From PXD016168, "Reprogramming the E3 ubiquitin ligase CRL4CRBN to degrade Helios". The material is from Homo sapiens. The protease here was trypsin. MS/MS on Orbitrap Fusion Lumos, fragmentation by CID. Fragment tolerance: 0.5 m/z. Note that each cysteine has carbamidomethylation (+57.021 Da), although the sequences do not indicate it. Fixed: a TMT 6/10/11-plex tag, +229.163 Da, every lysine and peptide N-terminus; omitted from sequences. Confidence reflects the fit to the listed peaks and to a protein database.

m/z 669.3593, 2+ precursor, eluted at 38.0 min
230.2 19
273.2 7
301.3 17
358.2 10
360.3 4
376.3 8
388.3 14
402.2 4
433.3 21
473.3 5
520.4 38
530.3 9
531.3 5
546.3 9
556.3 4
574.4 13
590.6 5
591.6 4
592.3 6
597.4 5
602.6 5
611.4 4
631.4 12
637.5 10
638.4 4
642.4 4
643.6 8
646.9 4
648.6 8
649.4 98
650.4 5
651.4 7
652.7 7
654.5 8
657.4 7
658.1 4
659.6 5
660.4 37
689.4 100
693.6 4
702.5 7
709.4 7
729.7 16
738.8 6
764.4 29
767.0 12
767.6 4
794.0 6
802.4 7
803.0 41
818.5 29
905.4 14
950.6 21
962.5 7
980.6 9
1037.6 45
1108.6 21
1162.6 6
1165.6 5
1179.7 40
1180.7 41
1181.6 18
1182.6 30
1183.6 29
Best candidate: ASWDESGK (confidence 0.99)
Calculated mass: 1336.7029 Da; Error: +0.9 ppm; Bond coverage: 7 of 7; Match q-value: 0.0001; Protein match: Fanconi anemia core complex-associated protein 100 (FAAP100, Q0VG06); Location: 326-333; Protein's organism: Homo sapiens
Explained peaks:
230.2 19 unassigned
273.2 7 a1
301.3 17 b1
358.2 10 y1-H2O
360.3 4 a2
376.3 8 y1
388.3 14 b2
402.2 4 unassigned
433.3 21 y2
473.3 5 unassigned
520.4 38 y3
530.3 9 unassigned
531.3 5 unassigned
546.3 9 a3
556.3 4 b3-H2O
574.4 13 b3
590.6 5 unassigned
591.6 4 unassigned
592.3 6 unassigned
597.4 5 unassigned
602.6 5 unassigned
611.4 4 unassigned
631.4 12 y4-H2O
637.5 10 unassigned
638.4 4 unassigned
642.4 4 unassigned
643.6 8 unassigned
646.9 4 unassigned
648.6 8 unassigned
649.4 98 y4
650.4 5 y4 13C
651.4 7 unassigned
652.7 7 unassigned
654.5 8 unassigned
657.4 7 unassigned
658.1 4 unassigned
659.6 5 unassigned
660.4 37 parent-H2O++
689.4 100 b4
693.6 4 unassigned
702.5 7 unassigned
709.4 7 unassigned
729.7 16 unassigned
738.8 6 unassigned
764.4 29 y5
767.0 12 unassigned
767.6 4 unassigned
794.0 6 unassigned
802.4 7 unassigned
803.0 41 unassigned
818.5 29 b5
905.4 14 b6
950.6 21 y6
962.5 7 b7
980.6 9 unassigned
1037.6 45 y7
1108.6 21 unassigned
1162.6 6 unassigned
1165.6 5 unassigned
1179.7 40 unassigned
1180.7 41 unassigned
1181.6 18 unassigned
1182.6 30 unassigned
1183.6 29 unassigned